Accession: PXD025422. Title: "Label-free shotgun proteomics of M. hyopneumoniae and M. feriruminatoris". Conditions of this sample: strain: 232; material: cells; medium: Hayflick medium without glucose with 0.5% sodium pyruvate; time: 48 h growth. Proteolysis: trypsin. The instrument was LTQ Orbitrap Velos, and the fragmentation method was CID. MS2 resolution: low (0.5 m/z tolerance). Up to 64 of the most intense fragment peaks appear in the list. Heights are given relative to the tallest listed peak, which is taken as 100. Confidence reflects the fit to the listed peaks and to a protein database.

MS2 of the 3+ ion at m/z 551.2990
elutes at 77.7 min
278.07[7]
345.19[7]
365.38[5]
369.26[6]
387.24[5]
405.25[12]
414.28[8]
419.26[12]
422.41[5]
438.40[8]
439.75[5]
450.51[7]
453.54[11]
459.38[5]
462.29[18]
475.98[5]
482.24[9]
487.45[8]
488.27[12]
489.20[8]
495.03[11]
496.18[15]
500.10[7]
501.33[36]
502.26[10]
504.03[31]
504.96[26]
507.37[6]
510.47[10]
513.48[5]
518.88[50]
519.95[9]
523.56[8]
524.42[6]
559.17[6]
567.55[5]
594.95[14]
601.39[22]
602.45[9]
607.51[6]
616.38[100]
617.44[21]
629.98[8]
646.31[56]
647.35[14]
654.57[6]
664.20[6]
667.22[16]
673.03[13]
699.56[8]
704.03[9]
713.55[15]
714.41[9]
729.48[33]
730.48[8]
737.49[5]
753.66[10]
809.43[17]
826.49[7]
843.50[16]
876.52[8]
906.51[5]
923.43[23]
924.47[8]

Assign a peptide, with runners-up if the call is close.
RDFLNYNIDGVVVK
Est. probability: 99%
Could also be: none

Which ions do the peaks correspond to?
345.19 y3, 365.38 y7 2+, 405.25 b6 2+, 419.26 b3, 422.41 y8 2+, 462.29 b7 2+, 501.33 y5, 502.26 y5 iso1, 504.03 y9 2+, 518.88 b8 2+, 616.38 y6, 646.31 b5, 647.35 b5 iso1, 654.57 b11 2+, 704.03 b12 2+, 729.48 y7, 730.48 y7 iso1, 753.66 b13 2+, 809.43 b6, 826.49 y8-NH3, 843.50 y8, 923.43 b7, 924.47 b7 iso1

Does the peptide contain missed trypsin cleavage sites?
Missed after R1; count 1.